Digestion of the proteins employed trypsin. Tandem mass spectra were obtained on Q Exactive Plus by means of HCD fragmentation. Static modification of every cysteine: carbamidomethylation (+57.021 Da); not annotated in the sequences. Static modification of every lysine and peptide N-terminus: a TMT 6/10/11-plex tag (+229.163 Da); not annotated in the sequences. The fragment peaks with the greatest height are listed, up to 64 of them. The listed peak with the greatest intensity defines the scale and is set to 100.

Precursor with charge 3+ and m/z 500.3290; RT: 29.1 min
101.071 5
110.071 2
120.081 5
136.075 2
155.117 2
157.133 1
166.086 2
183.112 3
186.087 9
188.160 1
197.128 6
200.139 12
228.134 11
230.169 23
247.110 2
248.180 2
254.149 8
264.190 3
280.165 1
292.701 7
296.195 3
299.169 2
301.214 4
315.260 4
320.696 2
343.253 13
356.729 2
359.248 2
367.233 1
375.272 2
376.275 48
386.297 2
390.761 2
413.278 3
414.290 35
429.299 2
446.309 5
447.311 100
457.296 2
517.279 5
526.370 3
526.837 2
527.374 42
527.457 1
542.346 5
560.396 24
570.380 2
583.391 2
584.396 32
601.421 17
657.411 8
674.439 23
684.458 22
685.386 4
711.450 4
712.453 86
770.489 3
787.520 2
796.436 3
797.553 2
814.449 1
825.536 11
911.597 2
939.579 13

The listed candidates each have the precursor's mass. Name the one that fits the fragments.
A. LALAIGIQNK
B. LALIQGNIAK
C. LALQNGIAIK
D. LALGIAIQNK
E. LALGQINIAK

Select E (LALGQINIAK).

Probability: 99%
Interpreted peaks:
m/z 447.311: y2
m/z 712.453: b5
m/z 376.275: y1
m/z 527.374: b3
m/z 414.290: b2
m/z 584.396: b4
m/z 560.396: y3
m/z 230.169: intact tag
m/z 674.439: y4
m/z 684.458: a5
m/z 939.579: b7
m/z 343.253: b1
m/z 200.139: internal-IN-CO
m/z 228.134: internal-IN
m/z 825.536: b6
m/z 186.087: internal-GQ
m/z 657.411: y4-NH3
m/z 101.071: Q immonium
m/z 315.260: a1
m/z 770.489: y5-NH3
m/z 299.169: internal-LGQ
m/z 429.299: y2-H2O
m/z 787.520: y5
m/z 359.248: y1-NH3
m/z 386.297: a2